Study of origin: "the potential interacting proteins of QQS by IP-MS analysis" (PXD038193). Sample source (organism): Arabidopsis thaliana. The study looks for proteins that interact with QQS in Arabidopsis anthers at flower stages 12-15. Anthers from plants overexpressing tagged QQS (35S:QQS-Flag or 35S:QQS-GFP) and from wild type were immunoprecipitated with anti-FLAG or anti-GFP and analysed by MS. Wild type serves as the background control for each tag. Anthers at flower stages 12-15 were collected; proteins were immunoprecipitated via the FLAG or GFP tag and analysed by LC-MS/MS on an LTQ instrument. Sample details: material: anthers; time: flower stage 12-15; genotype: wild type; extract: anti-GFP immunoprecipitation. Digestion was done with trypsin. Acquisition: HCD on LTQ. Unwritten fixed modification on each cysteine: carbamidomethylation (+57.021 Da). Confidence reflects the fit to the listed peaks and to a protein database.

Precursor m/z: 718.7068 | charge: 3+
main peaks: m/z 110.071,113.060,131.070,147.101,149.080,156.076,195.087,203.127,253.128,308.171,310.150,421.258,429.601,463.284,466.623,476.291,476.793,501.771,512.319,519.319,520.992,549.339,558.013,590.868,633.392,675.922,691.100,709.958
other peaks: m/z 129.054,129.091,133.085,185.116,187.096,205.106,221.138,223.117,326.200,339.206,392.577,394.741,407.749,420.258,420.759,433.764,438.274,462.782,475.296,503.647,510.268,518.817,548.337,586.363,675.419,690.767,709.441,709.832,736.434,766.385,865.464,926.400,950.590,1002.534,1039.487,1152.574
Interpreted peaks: y1 at 156.076, y2 at 253.128, y3 at 310.150, y5 at 510.268, y7 at 736.434, y9 at 1002.534, y9 2+ at 501.771, b2 at 195.087, b3 at 308.171, b4 at 421.258, b8 at 926.400, b9 at 1039.487, b10 at 1152.574, b12 2+ at 709.832, b13 2+ at 766.385, H immonium at 110.071
Match: HGIICTEDLIHEILTVGPH
Posterior probability: 0.99
Modifications: only the fixed ones; Formula: C95H152N26O29S; Calculated monoisotopic mass: 2153.0939 Da; Error: +2.2 ppm; Backbone bonds with an ion: 12 of 18; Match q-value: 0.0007; Peptide ends: one end was not made by the enzyme